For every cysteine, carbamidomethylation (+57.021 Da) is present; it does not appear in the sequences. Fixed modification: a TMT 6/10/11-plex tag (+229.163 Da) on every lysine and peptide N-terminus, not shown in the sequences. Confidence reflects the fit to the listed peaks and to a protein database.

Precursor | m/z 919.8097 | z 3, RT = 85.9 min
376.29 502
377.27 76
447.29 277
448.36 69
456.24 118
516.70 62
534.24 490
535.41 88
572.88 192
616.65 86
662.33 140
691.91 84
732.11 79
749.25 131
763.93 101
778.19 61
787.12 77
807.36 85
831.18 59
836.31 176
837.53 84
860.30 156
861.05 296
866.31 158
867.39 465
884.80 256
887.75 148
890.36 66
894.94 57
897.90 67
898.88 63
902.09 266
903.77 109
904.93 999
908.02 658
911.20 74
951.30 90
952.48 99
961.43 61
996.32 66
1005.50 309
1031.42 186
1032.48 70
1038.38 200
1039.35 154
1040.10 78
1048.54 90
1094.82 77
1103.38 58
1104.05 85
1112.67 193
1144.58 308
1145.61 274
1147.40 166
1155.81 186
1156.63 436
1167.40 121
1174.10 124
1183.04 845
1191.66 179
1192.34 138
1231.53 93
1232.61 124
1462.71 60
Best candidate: IISGSSGSLLSSGSQESDSSQSAK
Probability correct: 0.99
Molecular formula: C107[13C]8H195N29[15N]2O46; Calculated mass: 2756.4082 Da; Explained intensity: 47%; Backbone bonds with an ion: 16 of 23; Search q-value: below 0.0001; Protein match: FERM domain-containing protein 4A (Frmd4a, Q8BIE6); Location: 346-369; Species: Mus musculus; Order not shown by the fragments: I1-I2, S3-G7, S8-L9, S12-G13
Annotated peaks:
376.29 502 y1
377.27 76 y1 M+1
447.29 277 y2
448.36 69 y2 M+1
456.24 118 b2
516.70 62 n/a
534.24 490 y3
535.41 88 y3 M+1
572.88 192 b10 2+
616.65 86 n/a
662.33 140 y4
691.91 84 y11 2+
732.11 79 n/a
749.25 131 y5
763.93 101 y13 2+
778.19 61 n/a
787.12 77 b15-H2O 2+
807.36 85 y14 2+
831.18 59 b7
836.31 176 y6
837.53 84 n/a
860.30 156 b16 2+
861.05 296 n/a
866.31 158 n/a
867.39 465 n/a
884.80 256 n/a
887.75 148 n/a
890.36 66 a8
894.94 57 b17-H2O 2+
897.90 67 n/a
898.88 63 n/a
902.09 266 n/a
903.77 109 b17 2+
904.93 999 n/a
908.02 658 n/a
911.20 74 n/a
951.30 90 y7
952.48 99 b18-H2O 2+
961.43 61 b18 2+
996.32 66 n/a
1005.50 309 n/a
1031.42 186 b9
1032.48 70 b9 M+1
1038.38 200 y8
1039.35 154 y8 M+1
1040.10 78 n/a
1048.54 90 b20 2+
1094.82 77 n/a
1103.38 58 b21-H2O 2+
1104.05 85 n/a
1112.67 193 b21 2+
1144.58 308 b10
1145.61 274 b10 M+1
1147.40 166 n/a
1155.81 186 b22 2+
1156.63 436 n/a
1167.40 121 y9
1174.10 124 n/a
1183.04 845 n/a
1191.66 179 b23 2+
1192.34 138 n/a
1231.53 93 b11
1232.61 124 n/a
1462.71 60 b14

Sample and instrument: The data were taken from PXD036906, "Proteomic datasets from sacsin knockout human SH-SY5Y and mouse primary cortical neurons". The origin of the sample is Mus musculus. Proteins were digested with trypsin. Ions fragmented via CID. Fragment tolerance: 0.5 m/z.